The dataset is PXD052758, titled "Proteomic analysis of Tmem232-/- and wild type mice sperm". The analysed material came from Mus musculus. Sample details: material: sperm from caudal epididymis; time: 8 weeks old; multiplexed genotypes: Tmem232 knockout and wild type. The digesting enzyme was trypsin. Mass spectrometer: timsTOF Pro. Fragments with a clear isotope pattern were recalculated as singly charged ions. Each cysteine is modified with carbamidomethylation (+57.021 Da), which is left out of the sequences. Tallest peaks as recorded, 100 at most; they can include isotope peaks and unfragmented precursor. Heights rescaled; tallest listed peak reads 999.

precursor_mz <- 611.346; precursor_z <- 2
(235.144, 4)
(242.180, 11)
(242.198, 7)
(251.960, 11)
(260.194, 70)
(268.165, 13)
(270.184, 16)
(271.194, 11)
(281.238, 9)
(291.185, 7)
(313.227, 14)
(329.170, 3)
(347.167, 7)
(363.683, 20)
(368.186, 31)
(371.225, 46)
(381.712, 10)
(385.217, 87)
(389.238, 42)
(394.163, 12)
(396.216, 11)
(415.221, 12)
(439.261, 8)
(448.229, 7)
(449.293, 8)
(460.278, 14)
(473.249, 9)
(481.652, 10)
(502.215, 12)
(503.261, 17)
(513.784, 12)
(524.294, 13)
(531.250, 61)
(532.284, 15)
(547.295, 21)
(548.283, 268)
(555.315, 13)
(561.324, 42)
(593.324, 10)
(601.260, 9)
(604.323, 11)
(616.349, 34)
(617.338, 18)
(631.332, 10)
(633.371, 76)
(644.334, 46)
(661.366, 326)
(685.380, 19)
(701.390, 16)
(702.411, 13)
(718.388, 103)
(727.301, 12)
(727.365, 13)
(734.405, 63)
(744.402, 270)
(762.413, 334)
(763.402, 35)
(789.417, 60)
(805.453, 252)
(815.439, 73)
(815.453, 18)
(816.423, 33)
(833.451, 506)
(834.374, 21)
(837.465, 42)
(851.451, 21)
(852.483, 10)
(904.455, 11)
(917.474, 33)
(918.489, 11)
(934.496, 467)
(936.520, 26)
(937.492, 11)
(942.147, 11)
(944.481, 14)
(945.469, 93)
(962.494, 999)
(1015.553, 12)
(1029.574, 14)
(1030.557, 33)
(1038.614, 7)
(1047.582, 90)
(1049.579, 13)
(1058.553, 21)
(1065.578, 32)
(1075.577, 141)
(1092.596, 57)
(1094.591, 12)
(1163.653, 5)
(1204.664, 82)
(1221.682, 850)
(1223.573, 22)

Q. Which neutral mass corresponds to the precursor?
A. It comes to 1220.677 Da, via (m/z − 1.00728) × 2.

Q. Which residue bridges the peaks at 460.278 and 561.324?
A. The spacing comes out at 101.046. That corresponds to threonine (T), residue mass 101.048.

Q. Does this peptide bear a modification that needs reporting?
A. None to report.

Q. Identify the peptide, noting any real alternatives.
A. RLDYITAEIK (prob. 99%)

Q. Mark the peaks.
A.
260.194	y2
389.238	y3
460.278	y4
561.324	y5
837.465	y7
1065.578	y9
385.217	b3
548.283	b4
661.366	b5
762.413	b6
381.712	b6²⁺
833.451	b7
962.494	b8
1075.577	b9
371.225	y3-H2O
934.496	y8-H2O
524.294	y9-H2O²⁺
531.250	b4-NH3
644.334	b5-NH3
744.402	b6-H2O
815.439	b7-H2O
816.423	b7-NH3
944.481	b8-H2O
945.469	b8-NH3
1058.553	b9-NH3
242.198	a2
633.371	a5
805.453	a7
1047.582	a9
1221.682	p
415.221	int(ITAE)